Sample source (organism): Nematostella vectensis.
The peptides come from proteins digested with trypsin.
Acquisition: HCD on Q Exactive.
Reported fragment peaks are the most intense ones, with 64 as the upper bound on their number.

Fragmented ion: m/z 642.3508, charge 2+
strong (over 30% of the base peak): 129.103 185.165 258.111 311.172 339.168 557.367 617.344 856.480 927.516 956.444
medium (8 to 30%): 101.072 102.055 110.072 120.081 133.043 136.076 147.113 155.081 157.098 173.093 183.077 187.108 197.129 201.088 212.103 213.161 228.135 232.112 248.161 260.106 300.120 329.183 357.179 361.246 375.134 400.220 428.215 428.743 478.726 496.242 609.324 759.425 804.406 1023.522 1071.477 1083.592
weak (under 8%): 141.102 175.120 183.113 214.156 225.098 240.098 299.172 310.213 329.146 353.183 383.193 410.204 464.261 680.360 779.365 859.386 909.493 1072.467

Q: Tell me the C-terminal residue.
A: Lysine, K.

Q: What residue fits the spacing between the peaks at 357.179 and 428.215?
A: The spacing comes out at 71.036. That corresponds to alanine (A), residue mass 71.037.

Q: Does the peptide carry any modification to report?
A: Negative.

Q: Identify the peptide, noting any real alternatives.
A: EAGVAPSDPVITK
Confidence in the match: 0.99

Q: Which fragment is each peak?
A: 856.480 y_8+, 129.103 y_1-H2O+, 927.516 y_9+, 557.367 y_5+, 339.168 b_4-H2O+, 258.111 b_3+, 185.165 internal VI-CO, 329.183 a_4+, 428.743 y_8++, 183.077 b_2-H2O+, 201.088 b_2+, 357.179 b_4+, 228.135 internal AGV, 173.093 a_2+, 213.161 internal VI, 157.098 internal GV, 496.242 internal PSDPV, 609.324 internal PSDPVI, 248.161 y_2+, 197.129 internal PV, 102.055 a_1+, 400.220 a_5+, 759.425 y_7+, 361.246 y_3+, 147.113 y_1+, 428.215 b_5+, 300.120 internal PSD, 310.213 internal PVI, 464.261 y_9++, 299.172 internal AGVA, 240.098 b_3-H2O+, 410.204 b_5-H2O+

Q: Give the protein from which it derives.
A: Alpha-macroglobulin receptor-binding domain-containing protein (NEMVEDRAFT_v1g11150, A7SSB9), residues 208 to 220; number of other genes with the same peptide: 1.